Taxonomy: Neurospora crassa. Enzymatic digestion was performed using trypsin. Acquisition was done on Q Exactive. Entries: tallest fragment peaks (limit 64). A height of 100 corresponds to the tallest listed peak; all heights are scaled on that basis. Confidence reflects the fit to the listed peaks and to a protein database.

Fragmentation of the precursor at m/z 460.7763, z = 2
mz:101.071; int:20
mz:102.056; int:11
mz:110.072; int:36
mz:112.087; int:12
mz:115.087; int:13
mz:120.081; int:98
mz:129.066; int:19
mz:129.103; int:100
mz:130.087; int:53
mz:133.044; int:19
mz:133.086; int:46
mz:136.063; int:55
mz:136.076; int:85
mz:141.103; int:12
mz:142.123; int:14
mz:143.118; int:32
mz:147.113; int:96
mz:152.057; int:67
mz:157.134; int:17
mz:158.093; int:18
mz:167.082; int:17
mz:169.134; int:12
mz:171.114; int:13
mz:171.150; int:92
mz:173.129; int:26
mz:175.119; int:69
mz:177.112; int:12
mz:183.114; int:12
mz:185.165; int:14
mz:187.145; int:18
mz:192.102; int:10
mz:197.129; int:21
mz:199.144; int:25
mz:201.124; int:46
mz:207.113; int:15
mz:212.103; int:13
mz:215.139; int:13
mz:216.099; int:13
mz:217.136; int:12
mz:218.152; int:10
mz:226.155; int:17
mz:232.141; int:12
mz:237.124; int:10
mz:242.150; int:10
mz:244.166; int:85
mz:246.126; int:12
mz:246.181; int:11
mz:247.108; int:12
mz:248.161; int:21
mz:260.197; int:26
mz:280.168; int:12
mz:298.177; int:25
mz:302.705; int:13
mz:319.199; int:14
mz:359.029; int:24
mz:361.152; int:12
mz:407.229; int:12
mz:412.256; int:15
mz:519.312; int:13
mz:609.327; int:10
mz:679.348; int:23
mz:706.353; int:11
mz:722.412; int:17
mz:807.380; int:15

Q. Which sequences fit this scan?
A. VVLTTYPK, 0.99

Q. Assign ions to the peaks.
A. 129.103 = y1-H2O+, 130.087 = y1-NH3+, 136.076 = imm(Y), 147.113 = y1+, 171.150 = a2+, 199.144 = b2+, 226.155 = y2-H2O+, 244.166 = y2+, 246.126 = y4-NH3++, 407.229 = y3+, 609.327 = y5+, 722.412 = y6+